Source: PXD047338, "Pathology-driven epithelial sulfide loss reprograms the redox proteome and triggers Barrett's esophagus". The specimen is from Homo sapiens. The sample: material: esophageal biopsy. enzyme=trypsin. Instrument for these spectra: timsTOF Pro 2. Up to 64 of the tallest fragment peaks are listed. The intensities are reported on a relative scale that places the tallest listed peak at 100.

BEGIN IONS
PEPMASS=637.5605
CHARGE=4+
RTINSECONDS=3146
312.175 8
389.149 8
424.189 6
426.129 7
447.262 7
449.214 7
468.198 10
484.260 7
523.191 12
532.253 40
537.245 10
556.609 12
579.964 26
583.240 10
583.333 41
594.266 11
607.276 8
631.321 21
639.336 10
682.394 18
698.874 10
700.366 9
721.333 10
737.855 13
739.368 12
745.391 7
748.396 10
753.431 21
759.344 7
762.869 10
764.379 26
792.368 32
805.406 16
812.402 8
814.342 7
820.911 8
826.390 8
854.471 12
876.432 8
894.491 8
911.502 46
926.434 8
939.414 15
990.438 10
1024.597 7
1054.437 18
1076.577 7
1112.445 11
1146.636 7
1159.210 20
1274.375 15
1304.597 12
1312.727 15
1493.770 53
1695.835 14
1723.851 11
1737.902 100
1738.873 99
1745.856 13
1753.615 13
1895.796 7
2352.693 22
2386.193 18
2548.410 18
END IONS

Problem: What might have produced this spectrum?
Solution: IRDM[Oxidation]PYM[Oxidation]DPSGNNLGTAVVTAHR
Est. probability: 0.99
Other possibilities: none

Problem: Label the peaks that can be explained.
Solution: 312.175 = y2 | 484.260 = y4 | 583.333 = y5 | 682.394 = y6 | 753.431 = y7 | 854.471 = y8 | 911.502 = y9 | 1024.597 = y10 | 698.874 = y14²⁺ | 1493.770 = y15 | 532.253 = b4 | 792.368 = b6 | 939.414 = b7 | 1054.437 = b8 | 894.491 = y9-NH3 | 990.438 = b8-CH4SO | 426.129 = YM[Oxidation]D internal